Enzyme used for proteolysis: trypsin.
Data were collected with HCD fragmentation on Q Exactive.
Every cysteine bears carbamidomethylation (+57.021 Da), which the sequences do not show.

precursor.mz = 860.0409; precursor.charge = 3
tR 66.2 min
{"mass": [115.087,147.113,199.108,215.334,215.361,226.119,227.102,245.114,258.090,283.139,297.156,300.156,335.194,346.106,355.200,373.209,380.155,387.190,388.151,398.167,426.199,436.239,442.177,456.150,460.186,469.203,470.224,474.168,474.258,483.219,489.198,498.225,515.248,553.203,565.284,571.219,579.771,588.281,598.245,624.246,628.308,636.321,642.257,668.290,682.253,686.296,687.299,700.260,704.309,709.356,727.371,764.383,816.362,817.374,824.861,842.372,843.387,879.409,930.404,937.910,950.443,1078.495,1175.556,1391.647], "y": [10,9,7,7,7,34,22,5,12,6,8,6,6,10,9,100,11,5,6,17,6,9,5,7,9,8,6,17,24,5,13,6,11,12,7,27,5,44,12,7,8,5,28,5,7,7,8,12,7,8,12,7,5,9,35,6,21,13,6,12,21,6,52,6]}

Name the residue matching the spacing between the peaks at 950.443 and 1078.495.
The gap amounts to 128.052; the matching residue is glutamine (Q) at residue mass 128.059.

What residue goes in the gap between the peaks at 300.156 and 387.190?
Delta = 87.034; match: serine (S) (residue mass 87.032).

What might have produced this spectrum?
ADISTSEPEPCSEPQADQAETSTK
Confidence: almost certain, 99%

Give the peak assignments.
147.11 is y(1) +K, 335.19 is y(3) +ST, 436.24 is y(4) +T, 565.28 is y(5) +E, 636.32 is y(6) +A, 764.38 is y(7) +Q, 879.41 is y(8) +D, 950.44 is y(9) +A, 1078.50 is y(10) +Q, 1175.56 is y(11) +P, 588.28 is y(11)^2, 1391.65 is y(13) +SE, 824.86 is y(15)^2 +PC, 937.91 is y(17)^2 +PE, 300.16 is b(3) +ADI, 387.19 is b(4) +S, 704.31 is b(7) +TSE, 930.40 is b(9) +PE, 579.77 is y(11)-NH3^2, 816.36 is y(15)-NH3^2, 470.22 is b(5)-H2O, 686.30 is b(7)-H2O, 297.16 is PQA internal, 426.20 is EPQA internal, 474.17 is EPCS internal, 571.22 is PEPCS internal, 700.26 is PEPCSE internal

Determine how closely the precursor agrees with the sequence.
The theoretical value, m/z 860.0414, yields a relative error of -0.6 ppm.

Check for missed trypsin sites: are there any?
No missed cleavages.